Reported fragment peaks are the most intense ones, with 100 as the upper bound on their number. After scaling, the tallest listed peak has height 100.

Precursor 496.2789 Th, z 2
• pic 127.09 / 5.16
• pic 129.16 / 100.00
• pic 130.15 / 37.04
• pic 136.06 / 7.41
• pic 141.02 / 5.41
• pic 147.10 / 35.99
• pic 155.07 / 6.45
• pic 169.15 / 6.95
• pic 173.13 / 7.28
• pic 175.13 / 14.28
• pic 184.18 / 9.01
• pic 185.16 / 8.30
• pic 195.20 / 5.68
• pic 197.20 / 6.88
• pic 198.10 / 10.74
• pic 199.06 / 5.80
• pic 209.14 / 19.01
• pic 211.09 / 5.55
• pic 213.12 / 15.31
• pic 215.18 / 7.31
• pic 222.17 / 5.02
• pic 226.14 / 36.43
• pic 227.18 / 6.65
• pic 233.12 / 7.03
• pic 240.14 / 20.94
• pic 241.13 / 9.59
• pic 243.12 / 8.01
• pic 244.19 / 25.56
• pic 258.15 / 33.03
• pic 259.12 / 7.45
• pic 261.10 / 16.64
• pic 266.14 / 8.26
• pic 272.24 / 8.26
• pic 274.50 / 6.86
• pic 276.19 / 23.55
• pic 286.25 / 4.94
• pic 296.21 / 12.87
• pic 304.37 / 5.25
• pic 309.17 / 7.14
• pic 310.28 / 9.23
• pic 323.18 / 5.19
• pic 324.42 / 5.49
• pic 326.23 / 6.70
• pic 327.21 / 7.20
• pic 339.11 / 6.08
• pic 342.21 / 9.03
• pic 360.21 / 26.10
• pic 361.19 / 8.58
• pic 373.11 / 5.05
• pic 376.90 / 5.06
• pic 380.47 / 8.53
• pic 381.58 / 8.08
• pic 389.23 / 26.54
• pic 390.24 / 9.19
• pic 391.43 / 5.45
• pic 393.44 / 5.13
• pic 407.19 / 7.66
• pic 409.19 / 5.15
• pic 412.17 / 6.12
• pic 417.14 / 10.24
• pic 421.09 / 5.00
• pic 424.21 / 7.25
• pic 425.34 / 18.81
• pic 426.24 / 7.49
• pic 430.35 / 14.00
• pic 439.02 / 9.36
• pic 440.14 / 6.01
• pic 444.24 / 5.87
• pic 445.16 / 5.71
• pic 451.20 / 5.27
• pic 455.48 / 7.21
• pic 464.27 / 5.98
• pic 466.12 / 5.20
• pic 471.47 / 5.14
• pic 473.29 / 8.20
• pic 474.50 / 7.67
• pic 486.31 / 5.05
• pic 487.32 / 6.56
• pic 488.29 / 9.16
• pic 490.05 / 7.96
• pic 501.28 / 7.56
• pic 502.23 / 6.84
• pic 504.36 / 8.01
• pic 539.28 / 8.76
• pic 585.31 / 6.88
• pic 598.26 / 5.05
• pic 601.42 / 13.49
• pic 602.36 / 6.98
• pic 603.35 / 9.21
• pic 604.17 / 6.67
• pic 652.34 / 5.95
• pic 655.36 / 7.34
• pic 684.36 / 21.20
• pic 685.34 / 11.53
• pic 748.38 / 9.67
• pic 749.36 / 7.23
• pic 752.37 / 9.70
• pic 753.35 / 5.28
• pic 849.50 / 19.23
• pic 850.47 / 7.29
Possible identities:
- DKM(+15.99)LVIEK	secure, 99%
Monoisotopic mass: 990.5420 Da; Mass error: +1.3 ppm; Bonds covered: 7 of 7; Protein's organism: Mus musculus
Explained peaks: 129.16 [y1-H2O], 147.10 [y1], 226.14 [b2-H2O], 244.19 [b2], 258.15 [y2-H2O], 276.19 [y2], 373.11 [b3-H2O], 389.23 [y3], 390.24 [y3 isotope], 439.02 [y7++], 486.31 [b4-H2O], 488.29 [y4], 504.36 [b4], 585.31 [b5-H2O], 601.42 [y5], 602.36 [y5 isotope], 603.35 [b5], 748.38 [y6]

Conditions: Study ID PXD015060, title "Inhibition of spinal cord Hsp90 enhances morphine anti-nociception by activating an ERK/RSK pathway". In terms of species, the sample is from Mus musculus. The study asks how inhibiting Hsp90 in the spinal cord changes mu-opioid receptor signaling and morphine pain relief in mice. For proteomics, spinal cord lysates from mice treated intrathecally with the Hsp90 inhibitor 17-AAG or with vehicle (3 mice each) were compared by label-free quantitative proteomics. Spectra were acquired on Orbitrap Fusion Lumos. Low-resolution MS/MS; allow 0.5 m/z on fragment masses.